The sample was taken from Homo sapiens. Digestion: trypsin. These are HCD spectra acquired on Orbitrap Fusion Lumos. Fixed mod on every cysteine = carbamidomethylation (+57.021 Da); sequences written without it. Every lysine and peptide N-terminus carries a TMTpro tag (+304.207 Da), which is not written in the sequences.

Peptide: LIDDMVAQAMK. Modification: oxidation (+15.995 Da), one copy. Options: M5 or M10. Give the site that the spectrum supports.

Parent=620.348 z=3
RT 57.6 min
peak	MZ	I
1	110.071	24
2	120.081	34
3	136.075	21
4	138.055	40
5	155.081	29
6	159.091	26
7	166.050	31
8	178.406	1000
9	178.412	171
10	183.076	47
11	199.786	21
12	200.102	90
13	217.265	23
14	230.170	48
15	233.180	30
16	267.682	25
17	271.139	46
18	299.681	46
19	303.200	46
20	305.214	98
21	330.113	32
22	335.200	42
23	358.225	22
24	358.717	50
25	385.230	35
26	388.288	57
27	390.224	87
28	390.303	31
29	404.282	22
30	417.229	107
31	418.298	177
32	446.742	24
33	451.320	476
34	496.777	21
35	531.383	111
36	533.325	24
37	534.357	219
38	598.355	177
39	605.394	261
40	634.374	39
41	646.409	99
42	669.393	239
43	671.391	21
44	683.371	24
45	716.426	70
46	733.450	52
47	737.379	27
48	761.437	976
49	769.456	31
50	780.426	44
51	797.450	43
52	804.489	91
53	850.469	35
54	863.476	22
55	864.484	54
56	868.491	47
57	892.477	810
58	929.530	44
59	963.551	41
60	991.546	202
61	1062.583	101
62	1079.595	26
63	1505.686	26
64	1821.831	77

Assigned site M10: LIDDMVAQAM[+15.9949]K. Agreement with y3 at 669.393, b5 at 892.477 and b6 at 991.546 is found for M10 but not for M5.

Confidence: 99%
Assignments: int(AQ) (200.102) | y2-CH4SO^2+ (267.682) | int(AQA) (271.139) | y2^2+ (299.681) | y3-CH4SO^2+ (303.200) | cleaved tag (305.214) | y3^2+ (335.200) | a1 (390.303) | b1 (418.298) | y1 (451.320) | b2 (531.383) | y2-CH4SO (534.357) | y2 (598.355) | y3-CH4SO (605.394) | b3 (646.409) | y3 (669.393) | y4-CH4SO (733.450) | b4 (761.437) | y4-NH3 (780.426) | y4 (797.450) | y5-CH4SO (804.489) | a5 (864.484) | y5 (868.491) | b5 (892.477) | a6 (963.551) | b6 (991.546) | b7 (1062.583)